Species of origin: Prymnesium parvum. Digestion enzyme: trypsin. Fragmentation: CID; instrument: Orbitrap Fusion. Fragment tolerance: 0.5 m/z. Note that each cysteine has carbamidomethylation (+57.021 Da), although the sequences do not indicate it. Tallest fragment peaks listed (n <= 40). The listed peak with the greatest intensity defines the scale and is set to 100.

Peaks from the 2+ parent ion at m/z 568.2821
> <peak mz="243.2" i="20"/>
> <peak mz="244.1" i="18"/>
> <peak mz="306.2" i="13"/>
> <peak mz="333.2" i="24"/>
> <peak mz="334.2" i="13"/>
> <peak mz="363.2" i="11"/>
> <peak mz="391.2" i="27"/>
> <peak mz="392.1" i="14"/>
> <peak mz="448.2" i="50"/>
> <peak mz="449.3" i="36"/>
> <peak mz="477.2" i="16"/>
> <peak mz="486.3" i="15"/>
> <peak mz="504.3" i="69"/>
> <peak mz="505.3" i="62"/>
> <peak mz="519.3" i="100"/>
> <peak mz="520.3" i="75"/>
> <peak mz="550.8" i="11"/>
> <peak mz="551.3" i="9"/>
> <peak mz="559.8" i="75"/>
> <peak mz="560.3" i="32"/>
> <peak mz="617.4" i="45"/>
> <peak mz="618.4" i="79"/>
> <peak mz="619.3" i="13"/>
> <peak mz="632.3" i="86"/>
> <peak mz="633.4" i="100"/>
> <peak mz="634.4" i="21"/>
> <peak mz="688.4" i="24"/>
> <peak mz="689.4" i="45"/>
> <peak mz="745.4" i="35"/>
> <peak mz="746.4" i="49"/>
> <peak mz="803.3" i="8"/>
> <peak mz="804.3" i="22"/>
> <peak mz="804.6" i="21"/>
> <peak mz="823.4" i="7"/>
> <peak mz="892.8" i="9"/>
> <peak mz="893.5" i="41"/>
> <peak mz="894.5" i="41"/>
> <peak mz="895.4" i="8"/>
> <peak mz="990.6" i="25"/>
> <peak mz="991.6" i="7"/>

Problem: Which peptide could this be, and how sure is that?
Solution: {"GGEFLIADGEK": "99%"}

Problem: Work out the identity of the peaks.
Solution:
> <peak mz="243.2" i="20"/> ?
> <peak mz="244.1" i="18"/> b(3)
> <peak mz="306.2" i="13"/> ?
> <peak mz="333.2" i="24"/> y(3)
> <peak mz="334.2" i="13"/> ?
> <peak mz="363.2" i="11"/> a(4)
> <peak mz="391.2" i="27"/> b(4)
> <peak mz="392.1" i="14"/> ?
> <peak mz="448.2" i="50"/> y(4)
> <peak mz="449.3" i="36"/> ?
> <peak mz="477.2" i="16"/> ?
> <peak mz="486.3" i="15"/> b(5)-H2O
> <peak mz="504.3" i="69"/> b(5)
> <peak mz="505.3" i="62"/> ?
> <peak mz="519.3" i="100"/> y(5)
> <peak mz="520.3" i="75"/> ?
> <peak mz="550.8" i="11"/> ?
> <peak mz="551.3" i="9"/> ?
> <peak mz="559.8" i="75"/> parent-H2O(2+)
> <peak mz="560.3" i="32"/> ?
> <peak mz="617.4" i="45"/> b(6)
> <peak mz="618.4" i="79"/> ?
> <peak mz="619.3" i="13"/> ?
> <peak mz="632.3" i="86"/> y(6)
> <peak mz="633.4" i="100"/> ?
> <peak mz="634.4" i="21"/> ?
> <peak mz="688.4" i="24"/> b(7)
> <peak mz="689.4" i="45"/> ?
> <peak mz="745.4" i="35"/> y(7)
> <peak mz="746.4" i="49"/> ?
> <peak mz="803.3" i="8"/> b(8)
> <peak mz="804.3" i="22"/> ?
> <peak mz="804.6" i="21"/> ?
> <peak mz="823.4" i="7"/> ?
> <peak mz="892.8" i="9"/> ?
> <peak mz="893.5" i="41"/> ?
> <peak mz="894.5" i="41"/> ?
> <peak mz="895.4" i="8"/> ?
> <peak mz="990.6" i="25"/> ?
> <peak mz="991.6" i="7"/> ?

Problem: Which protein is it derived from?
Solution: TauD/TfdA-like domain-containing protein (AB1Y20_019247, A0AB34JVA2), residues 212 to 222.

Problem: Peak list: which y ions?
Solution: y3, y4, y5, y6 and y7.

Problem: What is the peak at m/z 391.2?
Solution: m/z 391.2 is assigned as b(4), that is, the first 4 residues (GGEF), charge 1+.

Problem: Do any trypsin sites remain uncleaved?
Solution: No missed sites.